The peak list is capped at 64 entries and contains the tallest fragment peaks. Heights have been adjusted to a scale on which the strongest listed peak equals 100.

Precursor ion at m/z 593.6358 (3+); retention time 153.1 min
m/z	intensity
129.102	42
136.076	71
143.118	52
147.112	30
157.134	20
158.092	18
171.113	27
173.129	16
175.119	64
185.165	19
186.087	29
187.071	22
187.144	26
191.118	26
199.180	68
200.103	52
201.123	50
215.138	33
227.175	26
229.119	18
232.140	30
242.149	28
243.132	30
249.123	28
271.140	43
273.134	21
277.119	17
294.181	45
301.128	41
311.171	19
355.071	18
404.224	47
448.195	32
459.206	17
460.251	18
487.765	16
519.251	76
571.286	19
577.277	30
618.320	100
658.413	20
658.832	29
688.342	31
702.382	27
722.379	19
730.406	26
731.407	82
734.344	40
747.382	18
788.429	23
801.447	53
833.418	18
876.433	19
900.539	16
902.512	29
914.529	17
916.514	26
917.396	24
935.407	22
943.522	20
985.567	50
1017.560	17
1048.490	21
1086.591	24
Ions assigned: 175.119 is y_1, 232.140 is y_2, 404.224 is y_4, 519.251 is y_5, 618.320 is y_6, 731.407 is y_7, 935.407 is b_8, 1048.490 is b_9, 688.342 is b_12^2+, 158.092 is y_1-NH3, 311.171 is b_3-H2O, 249.123 is b_5-H2O^2+, 917.396 is b_8-H2O, 459.206 is b_8-H2O^2+
Call: AKEEGFD(cam)TLLVDTAGR
Confidence in the match: outside chance
Also possible: (cam)-AKEEGFDTLLVDTAGR (outside chance); AKEE(cam)GFDTLLVDTAGR (outside chance)
Same sequence; the site is what is uncertain.

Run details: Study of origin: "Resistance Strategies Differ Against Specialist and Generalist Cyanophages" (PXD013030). The sample: organism: Synechococcus; treatment: cyanophage infection. Cleaved with trypsin. These are HCD spectra acquired on Q Exactive.